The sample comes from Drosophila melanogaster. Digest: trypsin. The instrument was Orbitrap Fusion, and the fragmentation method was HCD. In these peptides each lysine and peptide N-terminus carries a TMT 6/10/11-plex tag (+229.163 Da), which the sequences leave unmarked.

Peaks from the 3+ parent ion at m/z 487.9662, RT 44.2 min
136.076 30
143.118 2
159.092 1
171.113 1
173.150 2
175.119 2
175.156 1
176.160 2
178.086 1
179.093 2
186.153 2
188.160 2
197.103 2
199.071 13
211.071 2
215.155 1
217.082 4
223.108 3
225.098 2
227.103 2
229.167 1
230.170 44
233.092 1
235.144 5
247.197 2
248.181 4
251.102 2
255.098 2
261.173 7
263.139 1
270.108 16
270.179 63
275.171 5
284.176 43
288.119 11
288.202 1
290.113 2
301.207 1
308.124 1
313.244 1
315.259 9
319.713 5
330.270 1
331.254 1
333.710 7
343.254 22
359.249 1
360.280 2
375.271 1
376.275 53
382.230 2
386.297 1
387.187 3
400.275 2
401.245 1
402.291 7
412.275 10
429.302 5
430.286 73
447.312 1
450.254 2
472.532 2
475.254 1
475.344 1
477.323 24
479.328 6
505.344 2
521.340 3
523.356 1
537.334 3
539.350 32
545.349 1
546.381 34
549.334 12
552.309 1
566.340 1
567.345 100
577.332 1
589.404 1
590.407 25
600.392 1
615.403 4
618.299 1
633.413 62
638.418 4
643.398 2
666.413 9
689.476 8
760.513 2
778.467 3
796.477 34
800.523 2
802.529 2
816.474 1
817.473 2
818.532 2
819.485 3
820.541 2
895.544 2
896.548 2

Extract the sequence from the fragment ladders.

The precursor m/z of 487.9662 at charge 3+ translates to a neutral mass of 1460.877 Da.

The y ions, taken from the C-terminus, build up from water plus a proton (19.018):
y1 376.275: +357.257 = K(+229.16)
y3 546.381: +170.106 = a mass that would fit A + V, or G + L/I
y4 633.413: +87.032 = S
y5 796.477: +163.064 = Y
y6 895.544: +99.067 = V
Delta (MH+ - last y): 566.34 = a gap, not read here

The b ions, taken from the N-terminus, build up from a proton (1.007):
b1 343.254: +342.247 = L/I with the terminal +229.16
b2 430.286: +87.032 = S
b3 567.345: +137.059 = H
b4 666.413: +99.068 = V

Together the steps give LSHVYS<170.106>K, with each open stretch written as its mass. Any L could be I.

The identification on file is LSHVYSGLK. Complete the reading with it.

170.106: GL, 170.106 by calculation
Calculated mass 1460.876 Da; observed 1460.877 Da.

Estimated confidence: 99%
Annotated peaks: 136.076 imm. Y, 143.118 int. GL-CO, 171.113 int. GL, 197.103 int. SH-CO, 223.108 int. YS-CO, 225.098 int. SH, 230.170 intact tag, 233.092 int. YS-H2O, 235.144 int. VY-CO, 251.102 int. YS, 263.139 int. VY, 275.171 b3-H2O^2+, 284.176 b3^2+, 290.113 int. YSG-H2O, 308.124 int. YSG, 315.259 a1, 333.710 b4^2+, 343.254 b1, 359.249 y1-NH3, 376.275 y1, 402.291 a2, 412.275 b2-H2O, 430.286 b2, 539.350 a3, 546.381 y3, 549.334 b3-H2O, 567.345 b3, 615.403 y4-H2O, 633.413 y4, 638.418 a4, 666.413 b4, 778.467 y5-H2O, 796.477 y5, 895.544 y6